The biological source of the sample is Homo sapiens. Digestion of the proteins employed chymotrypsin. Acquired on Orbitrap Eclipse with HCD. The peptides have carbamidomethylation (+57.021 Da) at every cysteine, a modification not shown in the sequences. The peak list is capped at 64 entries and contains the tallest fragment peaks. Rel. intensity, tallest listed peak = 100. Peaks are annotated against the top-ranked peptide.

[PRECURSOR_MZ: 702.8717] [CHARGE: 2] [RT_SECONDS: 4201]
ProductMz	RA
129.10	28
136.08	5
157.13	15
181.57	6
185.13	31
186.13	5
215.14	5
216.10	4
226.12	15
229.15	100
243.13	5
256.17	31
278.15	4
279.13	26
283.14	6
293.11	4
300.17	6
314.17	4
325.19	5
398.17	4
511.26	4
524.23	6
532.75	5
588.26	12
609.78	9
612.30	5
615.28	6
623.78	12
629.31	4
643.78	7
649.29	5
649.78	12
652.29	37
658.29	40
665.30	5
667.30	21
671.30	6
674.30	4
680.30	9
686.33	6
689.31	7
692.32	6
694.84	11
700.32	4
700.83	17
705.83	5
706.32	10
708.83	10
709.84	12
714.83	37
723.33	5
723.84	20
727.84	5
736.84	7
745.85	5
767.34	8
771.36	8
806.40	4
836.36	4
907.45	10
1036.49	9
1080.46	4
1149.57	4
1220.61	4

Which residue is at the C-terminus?
Y, tyrosine.

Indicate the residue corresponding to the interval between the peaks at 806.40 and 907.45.
It works out to 101.05, which fits threonine (T) (residue mass 101.05).

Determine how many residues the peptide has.
It contains 13 residues.

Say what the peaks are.
* 279.13 = y2 +PY
* 806.40 = y7
* 907.45 = y8 +T
* 1036.49 = y9 +E
* 1149.57 = y10 +L
* 1220.61 = y11 +A
* 185.13 = b2 +LA
* 256.17 = b3 +A
* 157.13 = a2
* 136.08 = imm. Y

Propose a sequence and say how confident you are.
LAALETLDNGKPY
Reliability: 0.99

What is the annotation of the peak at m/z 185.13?
Identity of m/z 185.13: b2 - the first 2 residues (LA), charge 1+.

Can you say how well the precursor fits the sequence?
Calc. m/z 702.8721, error -0.6 ppm.